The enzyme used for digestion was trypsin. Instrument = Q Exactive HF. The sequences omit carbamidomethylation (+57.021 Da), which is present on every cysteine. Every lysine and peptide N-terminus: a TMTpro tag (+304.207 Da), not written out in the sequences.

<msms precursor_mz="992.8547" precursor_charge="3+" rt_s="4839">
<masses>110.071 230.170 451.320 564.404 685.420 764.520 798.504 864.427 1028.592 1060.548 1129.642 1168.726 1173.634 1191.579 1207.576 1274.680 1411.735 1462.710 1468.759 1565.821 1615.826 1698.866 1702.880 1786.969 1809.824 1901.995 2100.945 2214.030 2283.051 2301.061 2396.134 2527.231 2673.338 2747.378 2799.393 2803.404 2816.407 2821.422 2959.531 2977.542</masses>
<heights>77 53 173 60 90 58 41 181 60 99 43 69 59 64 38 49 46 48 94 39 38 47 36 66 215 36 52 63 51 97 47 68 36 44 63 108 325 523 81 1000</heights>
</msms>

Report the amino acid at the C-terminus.
Lysine, symbol K.

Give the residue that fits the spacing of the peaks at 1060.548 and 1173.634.
A residue mass of 113.084, that of leucine or isoleucine (L/I), matches the observed gap of 113.086.

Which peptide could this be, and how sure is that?
TAEEEPVITHGFTMTTEISFK
ID confidence: very strong, 99%

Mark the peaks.
- b5, 864.43
- y1, 451.32
- b7, 1060.55
- b11, 1468.76
- y3, 685.42
- imm(H), 110.07
- y6, 1028.59
- b8, 1173.63
- b9, 1274.68
- b13-H2O, 1698.87
- b10, 1411.74
- y7, 1129.64
- y4, 798.50
- y11, 1565.82
- b12, 1615.83
- y12, 1702.88

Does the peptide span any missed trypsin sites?
None.